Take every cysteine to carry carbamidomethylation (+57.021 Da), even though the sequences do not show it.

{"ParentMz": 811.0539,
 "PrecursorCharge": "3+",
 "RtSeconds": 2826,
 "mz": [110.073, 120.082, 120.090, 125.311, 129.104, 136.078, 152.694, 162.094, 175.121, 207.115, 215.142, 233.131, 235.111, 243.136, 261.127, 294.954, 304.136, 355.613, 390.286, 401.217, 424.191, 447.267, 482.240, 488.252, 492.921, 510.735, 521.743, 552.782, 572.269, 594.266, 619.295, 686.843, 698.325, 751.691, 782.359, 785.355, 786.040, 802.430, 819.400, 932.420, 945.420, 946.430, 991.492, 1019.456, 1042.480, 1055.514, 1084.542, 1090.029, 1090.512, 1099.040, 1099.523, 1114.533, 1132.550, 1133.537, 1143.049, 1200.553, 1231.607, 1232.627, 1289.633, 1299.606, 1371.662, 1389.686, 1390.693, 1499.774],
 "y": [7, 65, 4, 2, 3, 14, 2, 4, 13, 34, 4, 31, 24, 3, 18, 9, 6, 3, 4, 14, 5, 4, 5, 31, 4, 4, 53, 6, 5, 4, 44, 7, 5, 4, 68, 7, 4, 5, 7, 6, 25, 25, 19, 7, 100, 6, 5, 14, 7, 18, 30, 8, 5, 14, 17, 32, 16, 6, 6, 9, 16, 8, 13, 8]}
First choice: FSSETTAAHSLVGTPYYMSPER (99%)
Share of listed intensity explained: 80% | Bonds covered: 14 of 21 | Order taken from the database: F1-S2, E4-H9, P20-E21
Ions assigned: 110.073 (Imm-H) | 120.082 (Imm-F) | 136.078 (Imm-Y) | 175.121 (y1) | 207.115 (a2) | 233.131 (internal PY-CO) | 235.111 (b2) | 261.127 (internal PY) | 304.136 (b3-H2O) | 401.217 (y3) | 424.191 (internal PYY) | 488.252 (y4) | 521.743 (y8++) | 572.269 (y9++) | 619.295 (y5) | 782.359 (y6) | 932.420 (b9) | 945.420 (y7) | 946.430 (y7 iso1) | 1019.456 (b10) | 1042.480 (y8) | 1055.514 (y19++) | 1090.029 (y20-H2O++) | 1090.512 (y20-NH3++) | 1099.040 (y20++) | 1114.533 (b11-H2O) | 1132.550 (b11) | 1133.537 (y21-H2O++) | 1200.553 (y10) | 1231.607 (b12) | 1299.606 (y11) | 1371.662 (b14-H2O) | 1389.686 (b14) | 1390.693 (b14 iso1)

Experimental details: The sample is from Homo sapiens. The technique used to fragment the peptides was HCD.